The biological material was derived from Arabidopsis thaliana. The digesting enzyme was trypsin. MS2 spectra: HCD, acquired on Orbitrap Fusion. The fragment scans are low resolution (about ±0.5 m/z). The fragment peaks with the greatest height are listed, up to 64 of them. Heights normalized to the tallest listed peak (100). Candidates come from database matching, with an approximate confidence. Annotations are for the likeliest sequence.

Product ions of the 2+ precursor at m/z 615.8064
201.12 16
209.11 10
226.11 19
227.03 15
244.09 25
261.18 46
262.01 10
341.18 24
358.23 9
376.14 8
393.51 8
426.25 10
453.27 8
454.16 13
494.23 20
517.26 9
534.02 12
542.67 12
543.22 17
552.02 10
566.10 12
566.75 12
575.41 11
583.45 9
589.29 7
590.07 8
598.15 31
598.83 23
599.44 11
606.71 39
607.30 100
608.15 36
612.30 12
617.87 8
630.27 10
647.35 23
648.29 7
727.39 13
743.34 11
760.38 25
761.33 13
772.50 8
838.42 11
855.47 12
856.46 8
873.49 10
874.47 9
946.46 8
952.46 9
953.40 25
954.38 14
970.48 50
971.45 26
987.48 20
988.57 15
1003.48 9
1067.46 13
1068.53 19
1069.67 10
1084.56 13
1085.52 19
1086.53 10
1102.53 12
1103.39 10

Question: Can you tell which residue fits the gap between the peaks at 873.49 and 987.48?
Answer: The separation is 113.99, consistent with asparagine (N) at residue mass 114.04.

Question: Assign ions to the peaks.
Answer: 261.18 [y2], 376.14 [y3], 647.35 [y5], 760.38 [y6], 873.49 [y7], 987.48 [y8], 494.23 [y8++], 1102.53 [y9], 552.02 [y9++], 244.09 [b2], 855.47 [b7], 970.48 [b8], 1084.56 [b9], 630.27 [y5-NH3], 743.34 [y6-NH3], 1085.52 [y9-NH3], 226.11 [b2-H2O], 341.18 [b3-NH3], 453.27 [b4-H2O], 454.16 [b4-NH3], 838.42 [b7-NH3], 952.46 [b8-H2O], 953.40 [b8-NH3], 1067.46 [b9-NH3], 358.23 [b3 or y3-H2O], 606.71 [p-H2O++], 648.29 [y5 isotope], 761.33 [y6 isotope], 954.38 [b8-NH3 isotope], 971.45 [b8 isotope], 988.57 [y8 isotope], 1086.53 [y9-NH3 isotope], 1103.39 [y9 isotope]

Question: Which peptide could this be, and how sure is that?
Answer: {"QDNLIRDDNK": "99%"}

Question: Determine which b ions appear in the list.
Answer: b2, b7, b8 and b9.

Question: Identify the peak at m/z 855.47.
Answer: You are looking at b7 at m/z 855.47, which corresponds to the first 7 residues (QDNLIRD), charge 1+.

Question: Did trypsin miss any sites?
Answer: Missed after R6; count 1.